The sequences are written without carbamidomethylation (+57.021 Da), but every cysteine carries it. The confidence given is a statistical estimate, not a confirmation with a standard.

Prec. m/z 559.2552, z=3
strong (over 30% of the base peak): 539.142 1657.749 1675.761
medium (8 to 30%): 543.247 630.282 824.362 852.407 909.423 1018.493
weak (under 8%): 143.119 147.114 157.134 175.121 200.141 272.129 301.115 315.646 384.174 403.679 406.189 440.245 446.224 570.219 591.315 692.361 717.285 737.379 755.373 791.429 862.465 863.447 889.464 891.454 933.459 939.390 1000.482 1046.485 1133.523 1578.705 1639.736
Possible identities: {"PWRPAEDGHSHACR": "99%"}
Monoisotopic mass: 1674.7434 Da; Mass error: +0.2 ppm; Intensity explained: 63%; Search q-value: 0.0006; Protein: Laminin subunit beta-2 (LAMB2, P55268); Organism: Homo sapiens; Cleavage: one end was not made by the enzyme; Order not fixed by the main ion series: W2-R3, P4-E6, A12-C13
Fragment matches:
- y1, 175.121
- y4(2+), 272.129
- y5(2+), 315.646
- y6(2+), 384.174
- y7-H2O(2+), 403.679
- y3, 406.189
- b3, 440.245
- y4, 543.247
- b5-NH3, 591.315
- y5, 630.282
- b6, 737.379
- y7, 824.362
- b7, 852.407
- b8, 909.423
- y8, 939.390
- a9, 1018.493
- b9, 1046.485
- b10, 1133.523
- y13, 1578.705
- p, 1675.761

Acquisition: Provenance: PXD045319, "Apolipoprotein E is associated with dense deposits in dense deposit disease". Sample species: Homo sapiens. Sample conditions: material: laser-microdissected glomeruli (FFPE kidney biopsy); clinical group: C3 glomerulonephritis. The proteins underwent trypsin digestion.